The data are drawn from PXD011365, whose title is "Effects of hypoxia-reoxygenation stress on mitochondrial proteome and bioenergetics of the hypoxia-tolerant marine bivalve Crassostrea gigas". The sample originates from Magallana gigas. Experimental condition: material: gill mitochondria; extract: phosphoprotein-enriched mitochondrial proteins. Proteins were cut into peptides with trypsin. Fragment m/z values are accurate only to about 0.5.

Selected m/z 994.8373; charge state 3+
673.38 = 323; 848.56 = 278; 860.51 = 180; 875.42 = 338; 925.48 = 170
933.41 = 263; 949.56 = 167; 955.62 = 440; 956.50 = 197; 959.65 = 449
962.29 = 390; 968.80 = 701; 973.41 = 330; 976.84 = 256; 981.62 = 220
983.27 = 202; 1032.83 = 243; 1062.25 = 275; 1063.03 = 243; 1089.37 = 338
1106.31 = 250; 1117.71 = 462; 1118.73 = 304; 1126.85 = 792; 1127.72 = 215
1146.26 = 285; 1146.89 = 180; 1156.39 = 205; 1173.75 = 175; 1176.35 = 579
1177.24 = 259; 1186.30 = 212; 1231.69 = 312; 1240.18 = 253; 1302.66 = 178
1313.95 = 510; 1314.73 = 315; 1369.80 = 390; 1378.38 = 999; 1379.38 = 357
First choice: VKEFQVETIVDTLC(+57.02)SNMISDKEQLR [0.90]
Chemical formula: C127H212N34O44S2
Calculated mass: 2981.4838 Da
Mass error: +2.1 ppm
Bond coverage: 9 of 24
Measured neutral mass: 2981.490 Da
Assigned peaks:
| m/z | ion |
|---|---|
| 673.38 | y5 |
| 875.42 | y7 +SD |
| 1062.25 | y18++ |
| 1126.85 | y19++ +E |
| 1176.35 | y20++ +V |
| 1240.18 | y21++ +Q |
| 1313.95 | y22++ +F |
| 1378.38 | y23++ +E |
| 860.51 | b7 |
| 1173.75 | b10 +TIV |
| 1302.66 | y11-H2O |
| 933.41 | a8 |
| 1146.89 | b20-H2O++ or b20-NH3++ |